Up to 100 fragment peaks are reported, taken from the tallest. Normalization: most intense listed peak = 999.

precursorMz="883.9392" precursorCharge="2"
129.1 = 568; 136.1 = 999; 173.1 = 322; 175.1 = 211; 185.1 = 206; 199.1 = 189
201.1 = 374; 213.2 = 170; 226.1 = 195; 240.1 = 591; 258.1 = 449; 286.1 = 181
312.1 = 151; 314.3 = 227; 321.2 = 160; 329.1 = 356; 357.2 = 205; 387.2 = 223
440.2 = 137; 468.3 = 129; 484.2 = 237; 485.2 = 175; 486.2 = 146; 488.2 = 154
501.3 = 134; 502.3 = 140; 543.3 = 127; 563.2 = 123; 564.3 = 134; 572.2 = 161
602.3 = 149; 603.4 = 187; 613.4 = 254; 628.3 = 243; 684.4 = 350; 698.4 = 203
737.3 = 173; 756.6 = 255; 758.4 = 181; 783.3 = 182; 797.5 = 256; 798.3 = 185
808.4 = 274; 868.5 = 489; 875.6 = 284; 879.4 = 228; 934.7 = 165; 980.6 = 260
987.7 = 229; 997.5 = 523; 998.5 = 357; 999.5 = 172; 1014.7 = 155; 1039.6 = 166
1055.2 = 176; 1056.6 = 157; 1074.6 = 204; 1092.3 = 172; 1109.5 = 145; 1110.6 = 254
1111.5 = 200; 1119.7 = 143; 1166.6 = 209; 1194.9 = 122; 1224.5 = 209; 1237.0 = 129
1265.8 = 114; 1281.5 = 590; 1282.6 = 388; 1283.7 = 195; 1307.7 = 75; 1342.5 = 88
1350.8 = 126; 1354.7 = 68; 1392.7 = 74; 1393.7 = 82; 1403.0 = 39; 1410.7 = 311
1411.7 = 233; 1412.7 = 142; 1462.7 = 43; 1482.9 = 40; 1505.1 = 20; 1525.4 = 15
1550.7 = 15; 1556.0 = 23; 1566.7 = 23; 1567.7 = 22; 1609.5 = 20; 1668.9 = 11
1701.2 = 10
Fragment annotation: 129.1 (y1-18), 136.1 (imm(Y)), 173.1 (a2), 201.1 (b2), 240.1 (b3-18), 258.1 (b3), 321.2 (y3), 357.2 (b4), 468.3 (b5-18), 484.2 (y4), 543.3 (b6), 613.4 (y5), 684.4 (y6), 797.5 (y7), 868.5 (y8), 997.5 (y9), 998.5 (y9 iso1), 1110.6 (y10), 1111.5 (y10 iso1), 1224.5 (y11), 1281.5 (y12), 1282.6 (y12 iso1), 1392.7 (y13-18), 1393.7 (y13-17), 1410.7 (y13), 1411.7 (y13 iso1), 1566.7 (y15), 1567.7 (y15 iso1)
Assignment: VTGVEGNLEALAEYACK [secure, 99%]
Mods: none; Molecular formula: C76H123N19O27S; Calculated monoisotopic mass: 1765.8557 Da; Mass error: +4.6 ppm; Protein: Alpha-catulin (Ctnnal1, O88327); Location: 422-438; Species: Mus musculus

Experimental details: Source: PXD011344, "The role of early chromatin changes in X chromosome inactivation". organism=Mus musculus. Recorded for this sample: strain: TX1072 female embryonic stem cell line or derived clone; material: embryonic stem cell nuclear extract; extract: anti-FLAG immunoprecipitation, on-bead digest. Enzyme used for proteolysis: trypsin. Instrument: Orbitrap Fusion, HCD. Expect fragment mass errors of up to 0.5 m/z.